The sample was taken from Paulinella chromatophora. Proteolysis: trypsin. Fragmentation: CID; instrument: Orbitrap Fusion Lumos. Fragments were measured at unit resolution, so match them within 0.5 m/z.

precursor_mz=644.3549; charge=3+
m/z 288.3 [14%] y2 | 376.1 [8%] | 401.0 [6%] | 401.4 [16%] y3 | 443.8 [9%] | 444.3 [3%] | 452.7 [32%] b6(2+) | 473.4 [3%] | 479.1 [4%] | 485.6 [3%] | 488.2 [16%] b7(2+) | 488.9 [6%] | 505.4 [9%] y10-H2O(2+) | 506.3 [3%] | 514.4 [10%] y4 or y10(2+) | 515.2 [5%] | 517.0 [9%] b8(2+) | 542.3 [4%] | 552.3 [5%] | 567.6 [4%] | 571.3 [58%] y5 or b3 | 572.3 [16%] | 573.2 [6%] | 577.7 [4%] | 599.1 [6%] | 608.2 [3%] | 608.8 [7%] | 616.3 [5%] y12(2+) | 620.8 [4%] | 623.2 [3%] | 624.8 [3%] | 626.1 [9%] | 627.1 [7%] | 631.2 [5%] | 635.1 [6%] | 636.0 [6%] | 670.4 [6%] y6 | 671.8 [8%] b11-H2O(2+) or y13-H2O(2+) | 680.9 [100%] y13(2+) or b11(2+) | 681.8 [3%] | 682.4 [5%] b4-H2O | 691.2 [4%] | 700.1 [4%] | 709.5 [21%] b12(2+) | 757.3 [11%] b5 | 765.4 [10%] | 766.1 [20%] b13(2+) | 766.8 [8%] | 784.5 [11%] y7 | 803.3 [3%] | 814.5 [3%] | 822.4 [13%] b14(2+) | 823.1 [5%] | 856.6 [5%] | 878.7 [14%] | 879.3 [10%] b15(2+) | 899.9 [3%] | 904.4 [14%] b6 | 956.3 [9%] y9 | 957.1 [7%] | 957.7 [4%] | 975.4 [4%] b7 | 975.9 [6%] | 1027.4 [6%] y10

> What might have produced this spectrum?
(+229.16)-LLDEGM(+15.99)AGDNVGLLLR
Confidence: 0.99

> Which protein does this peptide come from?
Elongation factor Tu (tufA, B1X4W6), residues 275 to 290 (other genes whose proteins hold it: 1).

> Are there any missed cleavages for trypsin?
None present.

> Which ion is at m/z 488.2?
The peak at m/z 488.2 is b7(2+): the first 7 residues (LLDEGMA), charge 2+.

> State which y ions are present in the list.
y2, y3, y6, y7, y9, y10 and y12.